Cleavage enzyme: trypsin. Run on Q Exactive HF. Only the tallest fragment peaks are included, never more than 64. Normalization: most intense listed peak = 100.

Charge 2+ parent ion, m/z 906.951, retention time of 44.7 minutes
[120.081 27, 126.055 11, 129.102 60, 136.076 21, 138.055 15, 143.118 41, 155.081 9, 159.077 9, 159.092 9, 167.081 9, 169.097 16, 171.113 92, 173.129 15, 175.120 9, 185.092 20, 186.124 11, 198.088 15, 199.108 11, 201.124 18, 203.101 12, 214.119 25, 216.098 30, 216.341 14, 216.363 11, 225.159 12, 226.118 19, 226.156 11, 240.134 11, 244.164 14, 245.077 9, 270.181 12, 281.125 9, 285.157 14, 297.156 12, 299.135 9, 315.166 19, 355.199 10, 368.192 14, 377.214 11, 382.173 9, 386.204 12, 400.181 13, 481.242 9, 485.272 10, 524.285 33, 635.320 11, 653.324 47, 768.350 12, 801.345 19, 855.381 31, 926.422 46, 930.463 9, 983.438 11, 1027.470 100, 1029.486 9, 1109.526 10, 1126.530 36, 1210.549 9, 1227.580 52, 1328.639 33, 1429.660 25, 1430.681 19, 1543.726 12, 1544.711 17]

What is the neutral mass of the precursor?
1811.887 Da, found by subtracting 1.00728 from the m/z and multiplying the difference by 2.

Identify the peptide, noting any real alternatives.
* VAVNTTTVTASDEFRTT: secure, 99%

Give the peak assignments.
  120.081 imm. F
  143.118 a2
  159.077 AS internal
  171.113 b2
  173.129 TV-CO internal
  186.124 VN-CO internal
  198.088 NT-H2O internal
  201.124 TV internal
  203.101 y2-H2O
  214.119 VN internal
  216.098 NT internal
  245.077 DE internal
  270.181 b3
  285.157 AVN internal
  297.156 VNT-H2O internal
  315.166 VNT internal
  377.214 y3
  386.204 AVNT internal
  485.272 b5
  524.285 y4
  635.320 y5-H2O
  653.324 y5
  768.350 y6
  855.381 y7
  926.422 y8
  1027.470 y9
  1109.526 y10-NH3
  1126.530 y10
  1210.549 y11-NH3
  1227.580 y11
  1328.639 y12
  1429.660 y13
  1543.726 y14

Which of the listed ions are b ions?
b2, b3 and b5.